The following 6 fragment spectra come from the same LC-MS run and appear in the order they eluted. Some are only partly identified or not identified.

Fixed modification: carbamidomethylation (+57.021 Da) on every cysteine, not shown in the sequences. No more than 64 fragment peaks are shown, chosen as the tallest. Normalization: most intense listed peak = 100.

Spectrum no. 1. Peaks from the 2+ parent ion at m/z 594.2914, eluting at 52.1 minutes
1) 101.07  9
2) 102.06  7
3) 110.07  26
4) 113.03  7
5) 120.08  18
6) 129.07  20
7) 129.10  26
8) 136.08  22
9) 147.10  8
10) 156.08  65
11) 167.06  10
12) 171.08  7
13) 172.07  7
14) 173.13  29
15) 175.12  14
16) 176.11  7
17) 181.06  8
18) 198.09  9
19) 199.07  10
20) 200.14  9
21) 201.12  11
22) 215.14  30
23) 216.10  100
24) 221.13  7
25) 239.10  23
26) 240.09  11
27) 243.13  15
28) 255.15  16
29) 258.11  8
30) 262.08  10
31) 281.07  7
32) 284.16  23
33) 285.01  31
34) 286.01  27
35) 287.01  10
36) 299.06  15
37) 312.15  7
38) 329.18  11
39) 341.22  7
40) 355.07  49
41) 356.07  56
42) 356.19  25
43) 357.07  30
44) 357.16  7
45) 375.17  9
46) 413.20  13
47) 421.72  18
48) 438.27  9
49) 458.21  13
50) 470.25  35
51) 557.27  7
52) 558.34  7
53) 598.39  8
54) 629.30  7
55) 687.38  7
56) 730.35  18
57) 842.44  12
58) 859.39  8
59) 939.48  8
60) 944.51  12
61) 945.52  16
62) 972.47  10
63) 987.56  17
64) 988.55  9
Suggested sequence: TNLETCITVH - very high
Matched peaks:
1) 101.07  9 unknown
2) 102.06  7 Imm-E
3) 110.07  26 Imm-H
4) 113.03  7 unknown
5) 120.08  18 unknown
6) 129.07  20 unknown
7) 129.10  26 unknown
8) 136.08  22 unknown
9) 147.10  8 unknown
10) 156.08  65 y1
11) 167.06  10 unknown
12) 171.08  7 unknown
13) 172.07  7 unknown
14) 173.13  29 unknown
15) 175.12  14 unknown
16) 176.11  7 unknown
17) 181.06  8 unknown
18) 198.09  9 b2-H2O
19) 199.07  10 b2-NH3
20) 200.14  9 unknown
21) 201.12  11 unknown
22) 215.14  30 unknown
23) 216.10  100 b2
24) 221.13  7 unknown
25) 239.10  23 unknown
26) 240.09  11 unknown
27) 243.13  15 unknown
28) 255.15  16 y2
29) 258.11  8 unknown
30) 262.08  10 unknown
31) 281.07  7 unknown
32) 284.16  23 unknown
33) 285.01  31 unknown
34) 286.01  27 unknown
35) 287.01  10 unknown
36) 299.06  15 unknown
37) 312.15  7 b3-NH3
38) 329.18  11 b3
39) 341.22  7 unknown
40) 355.07  49 unknown
41) 356.07  56 unknown
42) 356.19  25 y3
43) 357.07  30 unknown
44) 357.16  7 internal-TCI-H2O
45) 375.17  9 internal-TCI
46) 413.20  13 unknown
47) 421.72  18 unknown
48) 438.27  9 unknown
49) 458.21  13 unknown
50) 470.25  35 unknown
51) 557.27  7 unknown
52) 558.34  7 unknown
53) 598.39  8 unknown
54) 629.30  7 y5
55) 687.38  7 unknown
56) 730.35  18 y6
57) 842.44  12 unknown
58) 859.39  8 y7
59) 939.48  8 unknown
60) 944.51  12 unknown
61) 945.52  16 unknown
62) 972.47  10 y8
63) 987.56  17 unknown
64) 988.55  9 unknown

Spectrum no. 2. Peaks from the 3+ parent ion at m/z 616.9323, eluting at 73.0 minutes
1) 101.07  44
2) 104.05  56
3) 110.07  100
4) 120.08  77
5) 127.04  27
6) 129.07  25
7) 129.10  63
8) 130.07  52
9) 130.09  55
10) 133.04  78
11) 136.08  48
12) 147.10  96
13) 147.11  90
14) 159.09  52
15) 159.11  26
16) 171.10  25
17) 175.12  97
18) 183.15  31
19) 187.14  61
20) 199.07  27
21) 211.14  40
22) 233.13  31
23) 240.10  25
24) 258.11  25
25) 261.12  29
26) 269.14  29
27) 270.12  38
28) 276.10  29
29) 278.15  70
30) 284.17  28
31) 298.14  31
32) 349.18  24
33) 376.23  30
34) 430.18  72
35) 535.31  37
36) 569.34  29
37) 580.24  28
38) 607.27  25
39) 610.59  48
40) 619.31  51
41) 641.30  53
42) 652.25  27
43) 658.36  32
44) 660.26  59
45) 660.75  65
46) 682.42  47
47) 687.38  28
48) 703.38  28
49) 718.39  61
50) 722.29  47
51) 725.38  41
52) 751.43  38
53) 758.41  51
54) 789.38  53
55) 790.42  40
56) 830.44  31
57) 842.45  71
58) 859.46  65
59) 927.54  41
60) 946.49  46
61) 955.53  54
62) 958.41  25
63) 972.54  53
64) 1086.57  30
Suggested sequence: QWTICGGWHDEESSR as its M+1 isotope - high
Matched peaks:
1) 101.07  44 a1
2) 104.05  56 unknown
3) 110.07  100 Imm-H
4) 120.08  77 unknown
5) 127.04  27 unknown
6) 129.07  25 unknown
7) 129.10  63 unknown
8) 130.07  52 unknown
9) 130.09  55 unknown
10) 133.04  78 Imm-C(cam)
11) 136.08  48 unknown
12) 147.10  96 unknown
13) 147.11  90 unknown
14) 159.09  52 Imm-W
15) 159.11  26 unknown
16) 171.10  25 unknown
17) 175.12  97 y1
18) 183.15  31 unknown
19) 187.14  61 unknown
20) 199.07  27 unknown
21) 211.14  40 unknown
22) 233.13  31 unknown
23) 240.10  25 unknown
24) 258.11  25 unknown
25) 261.12  29 unknown
26) 269.14  29 unknown
27) 270.12  38 unknown
28) 276.10  29 unknown
29) 278.15  70 unknown
30) 284.17  28 unknown
31) 298.14  31 unknown
32) 349.18  24 y3
33) 376.23  30 unknown
34) 430.18  72 y7++
35) 535.31  37 unknown
36) 569.34  29 unknown
37) 580.24  28 y10++
38) 607.27  25 y5
39) 610.59  48 precursor-H2O+++
40) 619.31  51 unknown
41) 641.30  53 unknown
42) 652.25  27 unknown
43) 658.36  32 unknown
44) 660.26  59 y11++
45) 660.75  65 unknown
46) 682.42  47 unknown
47) 687.38  28 unknown
48) 703.38  28 unknown
49) 718.39  61 unknown
50) 722.29  47 y6
51) 725.38  41 unknown
52) 751.43  38 unknown
53) 758.41  51 unknown
54) 789.38  53 unknown
55) 790.42  40 unknown
56) 830.44  31 unknown
57) 842.45  71 unknown
58) 859.46  65 unknown
59) 927.54  41 unknown
60) 946.49  46 unknown
61) 955.53  54 unknown
62) 958.41  25 unknown
63) 972.54  53 unknown
64) 1086.57  30 unknown

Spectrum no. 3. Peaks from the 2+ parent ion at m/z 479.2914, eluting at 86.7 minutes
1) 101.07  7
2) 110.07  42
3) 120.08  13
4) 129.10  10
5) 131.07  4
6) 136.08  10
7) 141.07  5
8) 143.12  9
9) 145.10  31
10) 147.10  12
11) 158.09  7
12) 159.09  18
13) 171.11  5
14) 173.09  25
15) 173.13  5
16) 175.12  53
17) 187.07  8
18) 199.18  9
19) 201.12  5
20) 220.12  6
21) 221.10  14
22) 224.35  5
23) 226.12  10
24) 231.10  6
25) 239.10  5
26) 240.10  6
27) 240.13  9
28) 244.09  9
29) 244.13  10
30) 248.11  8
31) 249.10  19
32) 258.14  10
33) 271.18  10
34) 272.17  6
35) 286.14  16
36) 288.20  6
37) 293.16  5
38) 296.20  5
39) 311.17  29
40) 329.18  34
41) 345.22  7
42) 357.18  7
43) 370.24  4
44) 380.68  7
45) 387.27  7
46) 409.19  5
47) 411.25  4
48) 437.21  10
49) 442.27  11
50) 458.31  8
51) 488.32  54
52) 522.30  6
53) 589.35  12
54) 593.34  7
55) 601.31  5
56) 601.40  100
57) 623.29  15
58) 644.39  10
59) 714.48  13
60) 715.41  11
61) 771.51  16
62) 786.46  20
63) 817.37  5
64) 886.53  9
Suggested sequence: AN[Deamidated]GIITVLR - very high
Matched peaks:
1) 101.07  7 unknown
2) 110.07  42 unknown
3) 120.08  13 unknown
4) 129.10  10 unknown
5) 131.07  4 unknown
6) 136.08  10 unknown
7) 141.07  5 unknown
8) 143.12  9 unknown
9) 145.10  31 unknown
10) 147.10  12 unknown
11) 158.09  7 y1-NH3
12) 159.09  18 unknown
13) 171.11  5 unknown
14) 173.09  25 unknown
15) 173.13  5 unknown
16) 175.12  53 y1
17) 187.07  8 b2
18) 199.18  9 unknown
19) 201.12  5 unknown
20) 220.12  6 unknown
21) 221.10  14 unknown
22) 224.35  5 unknown
23) 226.12  10 unknown
24) 231.10  6 unknown
25) 239.10  5 unknown
26) 240.10  6 unknown
27) 240.13  9 unknown
28) 244.09  9 b3
29) 244.13  10 unknown
30) 248.11  8 unknown
31) 249.10  19 unknown
32) 258.14  10 unknown
33) 271.18  10 y2-NH3
34) 272.17  6 unknown
35) 286.14  16 internal-N[Deamidated]GI
36) 288.20  6 y2
37) 293.16  5 unknown
38) 296.20  5 unknown
39) 311.17  29 unknown
40) 329.18  34 a4
41) 345.22  7 unknown
42) 357.18  7 b4
43) 370.24  4 y3-NH3
44) 380.68  7 unknown
45) 387.27  7 y3
46) 409.19  5 unknown
47) 411.25  4 unknown
48) 437.21  10 unknown
49) 442.27  11 unknown
50) 458.31  8 unknown
51) 488.32  54 y4
52) 522.30  6 unknown
53) 589.35  12 unknown
54) 593.34  7 unknown
55) 601.31  5 unknown
56) 601.40  100 y5
57) 623.29  15 unknown
58) 644.39  10 unknown
59) 714.48  13 y6
60) 715.41  11 unknown
61) 771.51  16 y7
62) 786.46  20 unknown
63) 817.37  5 unknown
64) 886.53  9 y8

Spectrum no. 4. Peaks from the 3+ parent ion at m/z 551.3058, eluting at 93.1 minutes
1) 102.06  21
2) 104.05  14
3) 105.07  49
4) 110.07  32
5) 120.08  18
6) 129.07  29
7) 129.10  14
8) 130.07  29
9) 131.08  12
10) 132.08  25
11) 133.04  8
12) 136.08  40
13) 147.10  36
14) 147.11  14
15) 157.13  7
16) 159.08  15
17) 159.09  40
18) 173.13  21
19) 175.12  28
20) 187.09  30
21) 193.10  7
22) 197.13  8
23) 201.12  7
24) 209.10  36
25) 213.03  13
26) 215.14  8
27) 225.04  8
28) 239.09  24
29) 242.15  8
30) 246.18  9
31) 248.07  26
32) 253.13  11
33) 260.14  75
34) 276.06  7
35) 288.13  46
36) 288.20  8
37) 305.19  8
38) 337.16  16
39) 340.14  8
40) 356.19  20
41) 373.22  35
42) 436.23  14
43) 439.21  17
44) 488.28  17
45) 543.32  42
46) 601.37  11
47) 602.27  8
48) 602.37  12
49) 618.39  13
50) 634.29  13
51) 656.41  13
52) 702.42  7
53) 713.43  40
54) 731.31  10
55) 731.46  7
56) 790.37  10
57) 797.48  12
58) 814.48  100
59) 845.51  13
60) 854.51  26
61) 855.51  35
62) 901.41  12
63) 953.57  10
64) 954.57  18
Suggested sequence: SCLQAHVGPVIALER as its M+2 isotope - moderate
Matched peaks:
1) 102.06  21 Imm-E
2) 104.05  14 unknown
3) 105.07  49 unknown
4) 110.07  32 Imm-H
5) 120.08  18 unknown
6) 129.07  29 unknown
7) 129.10  14 unknown
8) 130.07  29 unknown
9) 131.08  12 unknown
10) 132.08  25 unknown
11) 133.04  8 Imm-C(cam)
12) 136.08  40 unknown
13) 147.10  36 unknown
14) 147.11  14 unknown
15) 157.13  7 unknown
16) 159.08  15 unknown
17) 159.09  40 unknown
18) 173.13  21 unknown
19) 175.12  28 y1
20) 187.09  30 unknown
21) 193.10  7 unknown
22) 197.13  8 unknown
23) 201.12  7 unknown
24) 209.10  36 unknown
25) 213.03  13 unknown
26) 215.14  8 unknown
27) 225.04  8 unknown
28) 239.09  24 unknown
29) 242.15  8 unknown
30) 246.18  9 unknown
31) 248.07  26 b2
32) 253.13  11 unknown
33) 260.14  75 unknown
34) 276.06  7 unknown
35) 288.13  46 unknown
36) 288.20  8 unknown
37) 305.19  8 unknown
38) 337.16  16 unknown
39) 340.14  8 unknown
40) 356.19  20 unknown
41) 373.22  35 unknown
42) 436.23  14 unknown
43) 439.21  17 unknown
44) 488.28  17 y4
45) 543.32  42 unknown
46) 601.37  11 y5
47) 602.27  8 unknown
48) 602.37  12 y5 M+1
49) 618.39  13 unknown
50) 634.29  13 unknown
51) 656.41  13 unknown
52) 702.42  7 unknown
53) 713.43  40 unknown
54) 731.31  10 unknown
55) 731.46  7 unknown
56) 790.37  10 unknown
57) 797.48  12 y7
58) 814.48  100 unknown
59) 845.51  13 unknown
60) 854.51  26 y8
61) 855.51  35 y8 M+1
62) 901.41  12 unknown
63) 953.57  10 y9
64) 954.57  18 y9 M+1

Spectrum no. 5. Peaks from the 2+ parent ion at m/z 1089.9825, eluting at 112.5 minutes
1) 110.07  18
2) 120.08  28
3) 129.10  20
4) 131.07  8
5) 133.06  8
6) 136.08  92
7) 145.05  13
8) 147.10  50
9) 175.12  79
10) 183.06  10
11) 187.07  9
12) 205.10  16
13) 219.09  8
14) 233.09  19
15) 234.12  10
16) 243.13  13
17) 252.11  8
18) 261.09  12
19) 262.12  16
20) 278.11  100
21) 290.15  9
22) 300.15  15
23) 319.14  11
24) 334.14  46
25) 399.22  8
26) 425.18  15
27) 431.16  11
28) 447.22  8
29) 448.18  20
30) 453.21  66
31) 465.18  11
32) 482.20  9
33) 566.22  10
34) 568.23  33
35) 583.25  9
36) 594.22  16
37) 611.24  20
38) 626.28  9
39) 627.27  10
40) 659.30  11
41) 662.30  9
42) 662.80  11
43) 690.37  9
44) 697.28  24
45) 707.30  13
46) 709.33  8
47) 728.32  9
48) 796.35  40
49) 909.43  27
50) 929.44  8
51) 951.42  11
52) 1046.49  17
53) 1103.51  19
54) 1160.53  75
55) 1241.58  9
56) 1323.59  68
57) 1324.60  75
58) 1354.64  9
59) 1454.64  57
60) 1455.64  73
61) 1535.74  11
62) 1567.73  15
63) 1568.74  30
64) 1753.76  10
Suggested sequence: YNFGEIMYGGHIVEDYDR as its M+1 isotope - very high
Matched peaks:
1) 110.07  18 Imm-H
2) 120.08  28 Imm-F
3) 129.10  20 unknown
4) 131.07  8 unknown
5) 133.06  8 unknown
6) 136.08  92 Imm-Y
7) 145.05  13 unknown
8) 147.10  50 unknown
9) 175.12  79 y1
10) 183.06  10 unknown
11) 187.07  9 internal-GE
12) 205.10  16 internal-FG
13) 219.09  8 unknown
14) 233.09  19 unknown
15) 234.12  10 internal-NF-CO
16) 243.13  13 internal-EI
17) 252.11  8 internal-GGH
18) 261.09  12 b2-NH3
19) 262.12  16 internal-NF
20) 278.11  100 b2
21) 290.15  9 y2
22) 300.15  15 internal-GEI
23) 319.14  11 internal-NFG
24) 334.14  46 internal-FGE
25) 399.22  8 unknown
26) 425.18  15 b3
27) 431.16  11 unknown
28) 447.22  8 internal-FGEI
29) 448.18  20 internal-NFGE
30) 453.21  66 y3
31) 465.18  11 b4-NH3
32) 482.20  9 b4
33) 566.22  10 unknown
34) 568.23  33 y4
35) 583.25  9 a5
36) 594.22  16 b5-NH3
37) 611.24  20 b5
38) 626.28  9 unknown
39) 627.27  10 unknown
40) 659.30  11 unknown
41) 662.30  9 y11++
42) 662.80  11 y11++ M+1
43) 690.37  9 unknown
44) 697.28  24 y5
45) 707.30  13 b6-NH3
46) 709.33  8 unknown
47) 728.32  9 unknown
48) 796.35  40 y6
49) 909.43  27 y7
50) 929.44  8 unknown
51) 951.42  11 unknown
52) 1046.49  17 y8
53) 1103.51  19 y9
54) 1160.53  75 y10
55) 1241.58  9 unknown
56) 1323.59  68 y11
57) 1324.60  75 y11 M+1
58) 1354.64  9 unknown
59) 1454.64  57 y12
60) 1455.64  73 y12 M+1
61) 1535.74  11 unknown
62) 1567.73  15 y13
63) 1568.74  30 y13 M+1
64) 1753.76  10 unknown

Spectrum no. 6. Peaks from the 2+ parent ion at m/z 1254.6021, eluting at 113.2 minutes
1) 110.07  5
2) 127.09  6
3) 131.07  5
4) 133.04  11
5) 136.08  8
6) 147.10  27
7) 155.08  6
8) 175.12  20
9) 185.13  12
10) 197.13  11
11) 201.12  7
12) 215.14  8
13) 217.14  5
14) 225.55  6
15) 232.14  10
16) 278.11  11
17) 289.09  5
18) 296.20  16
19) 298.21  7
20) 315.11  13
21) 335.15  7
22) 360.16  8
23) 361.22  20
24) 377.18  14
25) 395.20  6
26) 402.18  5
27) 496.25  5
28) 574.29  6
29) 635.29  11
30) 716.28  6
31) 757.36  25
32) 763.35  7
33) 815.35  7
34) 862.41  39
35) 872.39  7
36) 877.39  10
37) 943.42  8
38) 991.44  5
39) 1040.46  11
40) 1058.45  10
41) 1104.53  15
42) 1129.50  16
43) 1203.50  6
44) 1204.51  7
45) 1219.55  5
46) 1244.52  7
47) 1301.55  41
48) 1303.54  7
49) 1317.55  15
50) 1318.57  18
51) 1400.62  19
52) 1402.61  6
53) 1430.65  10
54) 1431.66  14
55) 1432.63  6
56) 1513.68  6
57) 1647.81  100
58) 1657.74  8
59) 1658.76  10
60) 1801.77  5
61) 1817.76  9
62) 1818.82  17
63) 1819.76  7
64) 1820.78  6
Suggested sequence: ITVYNVCGGIINYYNQGGSVCR as its M+1 isotope - very high
Matched peaks:
1) 110.07  5 unknown
2) 127.09  6 unknown
3) 131.07  5 unknown
4) 133.04  11 Imm-C(cam)
5) 136.08  8 Imm-Y
6) 147.10  27 unknown
7) 155.08  6 unknown
8) 175.12  20 y1
9) 185.13  12 unknown
10) 197.13  11 b2-H2O
11) 201.12  7 unknown
12) 215.14  8 b2
13) 217.14  5 unknown
14) 225.55  6 unknown
15) 232.14  10 unknown
16) 278.11  11 unknown
17) 289.09  5 unknown
18) 296.20  16 b3-H2O
19) 298.21  7 unknown
20) 315.11  13 unknown
21) 335.15  7 y2
22) 360.16  8 unknown
23) 361.22  20 unknown
24) 377.18  14 unknown
25) 395.20  6 unknown
26) 402.18  5 unknown
27) 496.25  5 unknown
28) 574.29  6 b5-NH3
29) 635.29  11 y6
30) 716.28  6 unknown
31) 757.36  25 unknown
32) 763.35  7 y7
33) 815.35  7 unknown
34) 862.41  39 unknown
35) 872.39  7 unknown
36) 877.39  10 y8
37) 943.42  8 unknown
38) 991.44  5 unknown
39) 1040.46  11 y9
40) 1058.45  10 unknown
41) 1104.53  15 unknown
42) 1129.50  16 unknown
43) 1203.50  6 y10
44) 1204.51  7 y10 M+1
45) 1219.55  5 unknown
46) 1244.52  7 unknown
47) 1301.55  41 unknown
48) 1303.54  7 unknown
49) 1317.55  15 y11
50) 1318.57  18 unknown
51) 1400.62  19 unknown
52) 1402.61  6 unknown
53) 1430.65  10 y12
54) 1431.66  14 y12 M+1
55) 1432.63  6 unknown
56) 1513.68  6 unknown
57) 1647.81  100 unknown
58) 1657.74  8 y15
59) 1658.76  10 y15 M+1
60) 1801.77  5 unknown
61) 1817.76  9 y16
62) 1818.82  17 unknown
63) 1819.76  7 unknown
64) 1820.78  6 unknown

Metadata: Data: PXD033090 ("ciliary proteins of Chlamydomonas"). The sample analysed here came from Chlamydomonas reinhardtii. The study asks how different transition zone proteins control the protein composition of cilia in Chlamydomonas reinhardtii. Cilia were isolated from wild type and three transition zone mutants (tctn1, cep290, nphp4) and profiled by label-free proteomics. Conditions of this sample: strain: 21gr (CC-1690, mt+); genotype: wild type; material: cilia. Peptides were produced with trypsin as the protease. Fragmentation: HCD; instrument: Q Exactive HF.